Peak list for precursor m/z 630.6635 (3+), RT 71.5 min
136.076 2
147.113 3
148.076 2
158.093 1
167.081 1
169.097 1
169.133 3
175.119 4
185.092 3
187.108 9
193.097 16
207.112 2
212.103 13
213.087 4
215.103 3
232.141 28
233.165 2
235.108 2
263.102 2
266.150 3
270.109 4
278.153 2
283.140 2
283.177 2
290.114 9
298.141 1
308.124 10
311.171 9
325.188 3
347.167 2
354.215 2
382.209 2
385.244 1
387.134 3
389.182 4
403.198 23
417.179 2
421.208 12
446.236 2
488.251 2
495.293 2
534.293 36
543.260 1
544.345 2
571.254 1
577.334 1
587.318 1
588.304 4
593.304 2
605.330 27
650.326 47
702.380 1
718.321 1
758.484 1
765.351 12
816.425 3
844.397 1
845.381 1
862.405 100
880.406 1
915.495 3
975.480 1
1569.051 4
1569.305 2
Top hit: [Carbamidomethyl]-YSILAPNVIPDGFVDGR 0.75
Observed mass: 1888.969 Da
Peak assignments: 175.119 y1, 232.141 y2, 347.167 y3, 446.236 y4, 593.304 y5, 650.326 y6, 765.351 y7, 862.405 y8, 975.480 y9, 488.251 y9++, 308.124 b2, 421.208 b3, 534.293 b4, 605.330 b5, 702.380 b6, 816.425 b7, 915.495 b8, 158.093 y1-NH3, 844.397 y8-H2O, 845.381 y8-NH3, 290.114 b2-H2O, 403.198 b3-H2O, 587.318 b5-H2O, 193.097 a1, 577.334 a5, 169.097 internal-AP, 185.092 internal-PD-CO, 187.108 internal-VD-CO, 212.103 internal-PN, 213.087 internal-PD, 215.103 internal-VD, 270.109 internal-PDG, 283.140 internal-APN, 311.171 internal-PNV, 382.209 internal-APNV, 385.244 internal-SILA, 417.179 internal-PDGF, 136.076 immonium Y

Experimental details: Sample source (organism): Schistosoma mansoni. Proteolytic enzyme: trypsin.